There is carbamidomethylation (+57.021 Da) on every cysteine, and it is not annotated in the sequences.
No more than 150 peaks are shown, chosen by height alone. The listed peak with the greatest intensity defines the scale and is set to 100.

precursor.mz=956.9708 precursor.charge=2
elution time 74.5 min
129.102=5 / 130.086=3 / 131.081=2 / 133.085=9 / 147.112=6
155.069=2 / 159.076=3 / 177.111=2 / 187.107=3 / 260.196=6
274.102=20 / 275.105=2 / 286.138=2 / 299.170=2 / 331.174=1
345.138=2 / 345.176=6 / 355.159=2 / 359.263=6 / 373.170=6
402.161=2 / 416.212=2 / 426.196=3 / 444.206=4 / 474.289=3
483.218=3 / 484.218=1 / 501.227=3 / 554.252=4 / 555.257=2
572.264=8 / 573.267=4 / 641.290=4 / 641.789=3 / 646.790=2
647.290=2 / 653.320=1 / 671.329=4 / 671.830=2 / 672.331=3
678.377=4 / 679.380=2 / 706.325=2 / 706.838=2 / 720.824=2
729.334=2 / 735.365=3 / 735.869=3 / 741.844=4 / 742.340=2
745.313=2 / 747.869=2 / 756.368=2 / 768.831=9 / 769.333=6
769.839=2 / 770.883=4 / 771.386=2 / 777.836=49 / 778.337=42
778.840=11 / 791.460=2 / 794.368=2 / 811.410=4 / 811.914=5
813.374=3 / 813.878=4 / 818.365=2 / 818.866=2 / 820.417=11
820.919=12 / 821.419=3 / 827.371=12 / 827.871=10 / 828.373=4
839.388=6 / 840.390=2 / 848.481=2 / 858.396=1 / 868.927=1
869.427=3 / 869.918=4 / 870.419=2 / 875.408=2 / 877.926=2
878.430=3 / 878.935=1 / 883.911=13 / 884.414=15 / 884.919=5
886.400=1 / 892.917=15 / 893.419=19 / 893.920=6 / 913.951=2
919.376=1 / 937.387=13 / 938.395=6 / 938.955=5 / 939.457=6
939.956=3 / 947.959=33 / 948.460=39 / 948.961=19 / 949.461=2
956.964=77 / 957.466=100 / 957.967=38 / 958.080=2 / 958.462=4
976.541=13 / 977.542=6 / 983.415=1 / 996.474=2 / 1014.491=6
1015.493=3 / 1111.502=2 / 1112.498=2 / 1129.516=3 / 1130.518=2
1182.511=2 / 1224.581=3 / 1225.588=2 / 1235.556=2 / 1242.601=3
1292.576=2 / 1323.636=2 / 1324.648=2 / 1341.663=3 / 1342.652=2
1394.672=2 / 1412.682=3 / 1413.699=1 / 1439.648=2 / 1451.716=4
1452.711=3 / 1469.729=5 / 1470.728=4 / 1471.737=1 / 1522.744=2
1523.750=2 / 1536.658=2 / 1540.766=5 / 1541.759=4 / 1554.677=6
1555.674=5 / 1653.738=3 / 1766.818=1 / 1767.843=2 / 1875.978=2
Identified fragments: 147.112 y1, 260.196 y2, 359.263 y3, 474.289 y4, 678.377 y6, 791.460 y7, 848.481 y8, 976.541 y10, 1129.516 y11, 1242.601 y12, 1341.663 y13, 1469.729 y15, 735.365 y15^2, 1540.766 y16, 770.883 y16^2, 820.417 y17^2, 877.926 y18^2, 159.076 b2, 274.102 b3, 373.170 b4, 444.206 b5, 501.227 b6, 572.264 b7, 671.329 b8, 937.387 b10, 1235.556 b14, 1292.576 b15, 1439.648 b16, 1554.677 b17, 1653.738 b18, 1766.818 b19, 129.102 y1-H2O, 130.086 y1-NH3, 1111.502 y11-H2O, 1224.581 y12-H2O, 1451.716 y15-H2O, 1522.744 y16-H2O, 811.410 y17-H2O^2, 868.927 y18-H2O^2, 869.427 y18-NH3^2, 355.159 b4-H2O, 426.196 b5-H2O, 483.218 b6-H2O, 554.252 b7-H2O, 653.320 b8-H2O, 919.376 b10-H2O, 1536.658 b17-H2O, 131.081 a2, 345.176 a4, 416.212 a5, 947.959 parent-H2O^2, 956.964 parent^2, 286.138 ADV internal, 299.170 VAGA internal, 275.105 b3 M+1, 484.218 b6-H2O M+1, 555.257 b7-H2O M+1, 573.267 b7 M+1, 672.331 b8 M+1, 679.380 y6 M+1, 735.869 y15^2 M+1, 771.386 y16^2 M+1, 811.914 y17-H2O^2 M+1, 820.919 y17^2 M+1, 821.419 y17^2 M+2, 878.430 y18^2 M+1, 878.935 y18^2 M+2, 938.395 b10 M+1, 948.460 parent-H2O^2 M+1, 948.961 parent-H2O^2 M+2, 949.461 parent-H2O^2 M+3, 957.466 parent^2 M+1, 957.967 parent^2 M+2, 958.462 parent^2 M+3, 977.542 y10 M+1, 1112.498 y11-H2O M+1, 1130.518 y11 M+1, 1225.588 y12-H2O M+1, 1452.711 y15-H2O M+1, 1470.728 y15 M+1, 1471.737 y15 M+2, 1523.750 y16-H2O M+1, 1541.759 y16 M+1, 1555.674 b17 M+1
Top hit: SADVAGAVIDGAGLGFDVLK, carrying a calcium ion in place of two protons (+37.947 Da) at an undetermined site, 90%
Measured neutral mass: 1911.927 Da

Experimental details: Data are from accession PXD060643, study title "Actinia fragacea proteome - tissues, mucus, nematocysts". The biological source of the sample is Actinia fragacea. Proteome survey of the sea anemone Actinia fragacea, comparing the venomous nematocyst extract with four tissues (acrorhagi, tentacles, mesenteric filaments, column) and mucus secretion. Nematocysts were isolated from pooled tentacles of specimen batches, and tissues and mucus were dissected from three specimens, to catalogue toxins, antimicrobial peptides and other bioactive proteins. SDT lysis with sonication (tissues homogenised), FASP with trypsin digestion, C18 desalting; nano-LC-MS/MS on PepMap C18 column, Q Exactive HF, positive mode, data-dependent top-15 acquisition. Enzymatic digestion was performed using trypsin. Instrument | Q Exactive HF.